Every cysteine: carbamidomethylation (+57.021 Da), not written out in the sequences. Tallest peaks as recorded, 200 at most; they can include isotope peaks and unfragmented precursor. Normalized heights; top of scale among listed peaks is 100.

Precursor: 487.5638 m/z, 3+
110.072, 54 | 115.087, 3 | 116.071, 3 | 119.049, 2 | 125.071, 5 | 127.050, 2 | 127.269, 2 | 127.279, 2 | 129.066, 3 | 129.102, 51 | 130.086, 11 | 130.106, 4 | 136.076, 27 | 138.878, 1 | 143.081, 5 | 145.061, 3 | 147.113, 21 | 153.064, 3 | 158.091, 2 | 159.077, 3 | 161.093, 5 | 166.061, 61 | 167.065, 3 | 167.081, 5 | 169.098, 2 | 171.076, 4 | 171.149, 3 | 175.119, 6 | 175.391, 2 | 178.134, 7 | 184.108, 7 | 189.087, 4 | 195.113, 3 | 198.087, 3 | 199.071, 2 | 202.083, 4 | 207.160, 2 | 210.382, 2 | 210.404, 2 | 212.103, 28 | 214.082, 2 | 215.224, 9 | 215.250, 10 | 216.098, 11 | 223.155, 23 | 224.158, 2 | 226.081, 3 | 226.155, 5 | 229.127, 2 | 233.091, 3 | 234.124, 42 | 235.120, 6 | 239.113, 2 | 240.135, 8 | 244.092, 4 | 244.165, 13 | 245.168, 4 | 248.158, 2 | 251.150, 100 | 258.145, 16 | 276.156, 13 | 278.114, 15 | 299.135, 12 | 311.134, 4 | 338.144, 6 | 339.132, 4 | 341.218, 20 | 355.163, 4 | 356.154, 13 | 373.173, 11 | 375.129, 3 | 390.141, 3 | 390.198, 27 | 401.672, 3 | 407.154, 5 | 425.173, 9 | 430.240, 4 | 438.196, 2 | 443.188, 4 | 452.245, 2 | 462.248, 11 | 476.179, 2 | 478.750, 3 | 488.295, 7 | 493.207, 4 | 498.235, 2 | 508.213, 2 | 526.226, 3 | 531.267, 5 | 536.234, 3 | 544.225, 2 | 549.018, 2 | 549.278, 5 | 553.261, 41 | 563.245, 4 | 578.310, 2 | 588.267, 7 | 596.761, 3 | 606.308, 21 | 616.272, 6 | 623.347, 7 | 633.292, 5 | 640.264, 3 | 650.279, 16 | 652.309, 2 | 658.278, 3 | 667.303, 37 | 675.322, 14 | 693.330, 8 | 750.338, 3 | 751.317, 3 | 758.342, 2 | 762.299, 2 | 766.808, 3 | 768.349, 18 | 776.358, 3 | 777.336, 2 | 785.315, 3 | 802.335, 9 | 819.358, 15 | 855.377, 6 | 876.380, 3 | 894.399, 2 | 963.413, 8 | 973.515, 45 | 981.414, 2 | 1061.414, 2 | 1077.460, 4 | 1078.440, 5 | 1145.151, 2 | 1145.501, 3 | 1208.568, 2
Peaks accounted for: 147.11 is y1 +K; 276.16 is y2 +E; 390.20 is y3 +N; 553.26 is y4 +Y; 667.30 is y5 +N; 768.35 is y6 +T; 855.38 is y7 +S; 251.15 is b2 +IH; 462.25 is b4 +PN; 549.28 is b5 +S; 693.33 is b7 +GS; 129.10 is y1-H2O; 130.09 is y1-NH3; 258.15 is y2-H2O; 373.17 is y3-NH3; 536.23 is y4-NH3; 650.28 is y5-NH3; 750.34 is y6-H2O; 751.32 is y6-NH3; 894.40 is y8-H2O; 596.76 is y11-H2O^2+; 531.27 is b5-H2O; 675.32 is b7-H2O; 776.36 is b8-H2O; 223.16 is a2; 127.05 is internal-SG-H2O; 145.06 is internal-SG; 161.09 is internal-ST-CO; 171.08 is internal-ST-H2O; 184.11 is internal-PN-CO; 189.09 is internal-ST; 198.09 is internal-TN-H2O; 202.08 is internal-NS; 212.10 is internal-PN; 216.10 is internal-TN; 226.08 is internal-NE-H2O; 235.12 is internal-HP; 244.09 is internal-NE; 278.11 is internal-NY; 299.14 is internal-PNS; 356.15 is internal-PNSG; 407.15 is internal-YNE; 443.19 is internal-PNSGS; 493.21 is internal-TNYN; 110.07 is imm. H; 136.08 is imm. Y; 130.11 is y1-H2O M+1; 224.16 is a2 M+1
First choice: IHPNSGSTNYNEK, probability 99%
PTMs: none
Precursor error: +0.3 ppm
Intensity explained: 58%
Backbone bonds with an ion: 10 of 12
Order not fixed by the main ion series: I1-H2, P3-N4

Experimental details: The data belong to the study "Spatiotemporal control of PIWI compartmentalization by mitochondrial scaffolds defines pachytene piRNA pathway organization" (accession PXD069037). The biological source of the sample is Mus musculus. Conditions of this sample: material: testis; genotype: wild type; time: adult; extract: immunoprecipitate. The digest was prepared with trypsin. MS/MS acquired on Q Exactive. The peak lists were processed by MaxQuant, which moves fragments of known charge to their 1+ m/z.